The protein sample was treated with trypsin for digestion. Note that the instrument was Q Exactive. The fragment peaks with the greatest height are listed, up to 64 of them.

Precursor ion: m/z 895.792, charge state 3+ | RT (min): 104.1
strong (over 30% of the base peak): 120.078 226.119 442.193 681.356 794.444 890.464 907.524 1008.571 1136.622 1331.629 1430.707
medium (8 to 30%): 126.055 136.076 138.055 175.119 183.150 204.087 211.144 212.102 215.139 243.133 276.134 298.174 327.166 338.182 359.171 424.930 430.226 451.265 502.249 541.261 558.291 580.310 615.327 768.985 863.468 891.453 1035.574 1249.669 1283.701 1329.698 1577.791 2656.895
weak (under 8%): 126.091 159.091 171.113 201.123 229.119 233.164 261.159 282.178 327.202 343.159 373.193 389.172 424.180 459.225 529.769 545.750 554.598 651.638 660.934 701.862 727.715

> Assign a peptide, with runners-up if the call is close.
IETSALDSTNVEAAFQTILTEIYR
Confidence: almost certain, 99%

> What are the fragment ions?
175.119 is y1, 338.182 is y2, 451.265 is y3, 580.310 is y4, 681.356 is y5, 794.444 is y6, 907.524 is y7, 1008.571 is y8, 1136.622 is y9, 1283.701 is y10, 243.133 is b2, 502.249 is b5, 615.327 is b6, 1331.629 is b13, 215.139 is a2, 201.123 is int LD-CO, 229.119 is int LD, 276.134 is int FQ, 343.159 is int NVE, 120.078 is imm(F), 136.076 is imm(Y)

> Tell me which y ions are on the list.
y1, y2, y3, y4, y5, y6, y7, y8, y9 and y10.

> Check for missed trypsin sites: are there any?
No missed sites.